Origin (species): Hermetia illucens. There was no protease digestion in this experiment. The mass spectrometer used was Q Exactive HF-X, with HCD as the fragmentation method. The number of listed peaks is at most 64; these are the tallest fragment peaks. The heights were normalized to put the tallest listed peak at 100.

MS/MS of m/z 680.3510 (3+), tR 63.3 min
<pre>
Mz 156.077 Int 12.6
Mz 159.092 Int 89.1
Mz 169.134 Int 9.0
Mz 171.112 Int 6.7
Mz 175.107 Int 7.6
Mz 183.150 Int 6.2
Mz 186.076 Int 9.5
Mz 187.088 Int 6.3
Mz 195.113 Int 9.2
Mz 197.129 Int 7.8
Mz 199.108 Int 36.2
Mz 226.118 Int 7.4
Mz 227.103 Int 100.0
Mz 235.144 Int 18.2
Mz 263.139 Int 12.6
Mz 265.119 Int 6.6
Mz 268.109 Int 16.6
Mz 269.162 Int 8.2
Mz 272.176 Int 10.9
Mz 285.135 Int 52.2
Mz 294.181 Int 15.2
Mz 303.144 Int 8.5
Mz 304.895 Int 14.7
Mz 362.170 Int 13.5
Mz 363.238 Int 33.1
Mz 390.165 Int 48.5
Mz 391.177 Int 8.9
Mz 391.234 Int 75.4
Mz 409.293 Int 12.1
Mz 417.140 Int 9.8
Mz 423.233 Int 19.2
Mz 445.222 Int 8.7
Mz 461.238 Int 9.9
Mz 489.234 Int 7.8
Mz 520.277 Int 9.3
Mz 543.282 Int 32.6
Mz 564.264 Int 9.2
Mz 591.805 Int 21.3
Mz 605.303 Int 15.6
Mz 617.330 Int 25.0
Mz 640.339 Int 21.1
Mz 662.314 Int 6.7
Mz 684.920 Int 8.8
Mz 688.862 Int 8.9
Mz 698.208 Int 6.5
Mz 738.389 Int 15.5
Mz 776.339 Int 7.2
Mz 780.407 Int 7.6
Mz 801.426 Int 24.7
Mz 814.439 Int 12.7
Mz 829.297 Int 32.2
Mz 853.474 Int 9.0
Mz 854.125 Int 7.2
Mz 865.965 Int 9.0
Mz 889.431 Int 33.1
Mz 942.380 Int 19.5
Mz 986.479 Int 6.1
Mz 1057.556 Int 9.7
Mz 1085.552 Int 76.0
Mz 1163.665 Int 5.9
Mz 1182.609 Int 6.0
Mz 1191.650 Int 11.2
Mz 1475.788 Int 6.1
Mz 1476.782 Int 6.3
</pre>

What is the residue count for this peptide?
19 residues.

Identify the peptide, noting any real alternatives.
FHPEGAHLPVPPPVPEYVG
P(correct): 99%

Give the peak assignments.
mz,ion
175.107,y2+
564.264,y5+
285.135,b2+
776.339,b7+
889.431,b8+
445.222,b8++
986.479,b9+
1085.552,b10+
543.282,b10++
1182.609,b11+
591.805,b11++
640.339,b12++
688.862,b13++
1475.788,b14+
738.389,b14++
1057.556,a10+
294.181,int. PVP
390.165,int. PEY
391.234,int. PVPP
489.234,int. VPEY
520.277,int. PPVPE
605.303,int. PEGAHL
617.330,int. PPPVPE
1476.782,b14+ 13C